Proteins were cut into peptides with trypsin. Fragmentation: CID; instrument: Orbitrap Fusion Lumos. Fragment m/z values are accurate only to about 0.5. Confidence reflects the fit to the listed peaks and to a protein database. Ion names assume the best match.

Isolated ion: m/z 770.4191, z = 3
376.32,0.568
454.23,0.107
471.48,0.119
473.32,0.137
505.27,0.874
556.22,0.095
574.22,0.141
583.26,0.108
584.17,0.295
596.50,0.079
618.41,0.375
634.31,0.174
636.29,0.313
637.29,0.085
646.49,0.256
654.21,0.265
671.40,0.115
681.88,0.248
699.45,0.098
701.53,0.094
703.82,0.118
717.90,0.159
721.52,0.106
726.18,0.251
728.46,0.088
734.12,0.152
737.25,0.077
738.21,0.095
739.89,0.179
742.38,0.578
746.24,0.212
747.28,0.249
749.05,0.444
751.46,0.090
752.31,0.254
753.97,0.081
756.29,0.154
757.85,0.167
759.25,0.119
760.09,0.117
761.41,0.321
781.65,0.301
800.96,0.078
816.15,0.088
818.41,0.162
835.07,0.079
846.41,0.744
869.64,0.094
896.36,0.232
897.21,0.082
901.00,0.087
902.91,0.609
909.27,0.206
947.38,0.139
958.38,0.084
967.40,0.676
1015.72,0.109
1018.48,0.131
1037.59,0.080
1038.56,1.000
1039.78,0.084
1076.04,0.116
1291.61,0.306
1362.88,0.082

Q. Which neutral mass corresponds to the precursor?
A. That works out to 2308.235 Da: (m/z − 1.00728) × 3.

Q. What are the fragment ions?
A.
* 376.32 = y1
* 505.27 = y2
* 618.41 = y3
* 747.28 = y4
* 818.41 = y5
* 947.38 = y6
* 1018.48 = y7
* 636.29 = y10^2
* 634.31 = b3
* 909.27 = b5
* 1038.56 = b6
* 1291.61 = b9
* 646.49 = b9^2
* 1362.88 = b10
* 681.88 = b10^2
* 746.24 = b11^2
* 846.41 = b13^2
* 902.91 = b14^2
* 967.40 = b15^2
* 454.23 = b2-NH3
* 737.25 = b11-H2O^2
* 781.65 = b12^2 or b4

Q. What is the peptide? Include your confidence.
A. {"(+229.16)-QLYFQEPGVAEAELEK(+229.16)": "confident"}